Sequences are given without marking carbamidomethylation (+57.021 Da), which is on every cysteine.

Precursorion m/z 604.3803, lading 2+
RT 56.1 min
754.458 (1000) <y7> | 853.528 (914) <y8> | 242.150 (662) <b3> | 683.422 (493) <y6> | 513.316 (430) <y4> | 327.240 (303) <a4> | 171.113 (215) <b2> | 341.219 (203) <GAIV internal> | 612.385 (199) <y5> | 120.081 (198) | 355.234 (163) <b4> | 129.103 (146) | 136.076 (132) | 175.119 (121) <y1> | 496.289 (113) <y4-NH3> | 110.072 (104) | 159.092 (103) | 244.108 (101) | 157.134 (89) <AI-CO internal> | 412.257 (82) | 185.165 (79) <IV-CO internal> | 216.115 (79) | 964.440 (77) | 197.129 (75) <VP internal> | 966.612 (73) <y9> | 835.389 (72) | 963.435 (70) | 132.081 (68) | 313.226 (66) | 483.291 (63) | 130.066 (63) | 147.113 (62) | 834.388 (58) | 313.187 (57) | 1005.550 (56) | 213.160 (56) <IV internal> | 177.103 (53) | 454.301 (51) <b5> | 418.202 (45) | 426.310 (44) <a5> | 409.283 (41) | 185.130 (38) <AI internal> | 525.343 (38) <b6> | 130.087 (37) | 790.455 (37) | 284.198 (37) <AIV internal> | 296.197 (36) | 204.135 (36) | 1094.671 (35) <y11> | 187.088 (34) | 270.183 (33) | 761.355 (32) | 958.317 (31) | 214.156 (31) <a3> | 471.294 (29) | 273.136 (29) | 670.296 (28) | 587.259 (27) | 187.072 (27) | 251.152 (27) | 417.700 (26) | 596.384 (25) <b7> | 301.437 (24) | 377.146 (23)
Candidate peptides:
#1 LGAIVAAVPQIR (confident, 99%)
Theoretical neutral mass: 1206.7448 Da; Error: +1.0 ppm; Explained intensity: 70%; From protein: GMP reductase (gmpr2, Q1RLT1); Position in protein: 113-124; Neutral mass: 1206.746 Da; Stretches of unproven order: P9-I11

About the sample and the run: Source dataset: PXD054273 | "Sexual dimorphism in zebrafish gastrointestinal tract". The sample material stems from Danio rerio. Sample conditions: material: gastrointestinal tract. Digestion enzyme: trypsin. Spectra from Q Exactive HF, fragmentation method HCD.